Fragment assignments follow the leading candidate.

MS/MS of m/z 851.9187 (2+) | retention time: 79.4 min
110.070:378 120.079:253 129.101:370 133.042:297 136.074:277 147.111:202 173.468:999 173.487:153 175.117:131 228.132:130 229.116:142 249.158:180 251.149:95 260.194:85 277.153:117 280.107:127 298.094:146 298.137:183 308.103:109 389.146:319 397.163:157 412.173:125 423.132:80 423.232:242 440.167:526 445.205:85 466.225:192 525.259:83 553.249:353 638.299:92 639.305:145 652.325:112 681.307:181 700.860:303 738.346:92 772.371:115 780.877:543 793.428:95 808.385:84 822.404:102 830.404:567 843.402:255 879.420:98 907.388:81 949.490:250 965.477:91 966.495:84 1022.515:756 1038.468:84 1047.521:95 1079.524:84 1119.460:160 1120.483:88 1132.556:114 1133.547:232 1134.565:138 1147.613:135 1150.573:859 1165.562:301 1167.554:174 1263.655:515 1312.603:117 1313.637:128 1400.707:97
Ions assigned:
- y1, 175.117
- y3, 423.232
- y5, 639.305
- y9, 1022.515
- y10, 1150.573
- y11, 1263.655
- y12, 1400.707
- y12²⁺, 700.860
- y13²⁺, 780.877
- b3, 440.167
- b4, 553.249
- b5, 681.307
- b10, 1165.562
- y10-H2O, 1132.556
- y10-NH3, 1133.547
- a3, 412.173
- prec-NH3²⁺, 843.402
- int(IN), 228.132
- int(HL), 251.149
- int(C(+57.02)H), 298.094
- imm H, 110.070
- imm F, 120.079
- imm C(cam), 133.042
Top candidate: (+43.01)-VC(+57.02)HLQGINVTDFTR (confidence 85%) / anything else (confidence 15%)
PTMs: carbamylation on the N-terminus and carbamidomethylation on C2 | Monoisotopic mass: 1701.8257 Da | Matched intensity: 50% | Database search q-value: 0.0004 | Residues whose order the peaks leave open: G6-V9, F12-T13

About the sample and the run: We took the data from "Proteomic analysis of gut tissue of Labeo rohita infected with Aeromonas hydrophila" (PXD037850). The sample material stems from Labeo rohita. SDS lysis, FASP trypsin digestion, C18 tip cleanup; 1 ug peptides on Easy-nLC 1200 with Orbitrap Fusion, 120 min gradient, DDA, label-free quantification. Recorded for this sample: material: intestine tissue; treatment: vehicle (PBS injection); time: 48 hours post infection. Enzyme: trypsin. For these measurements the instrument was Orbitrap Fusion and fragmentation was done by HCD.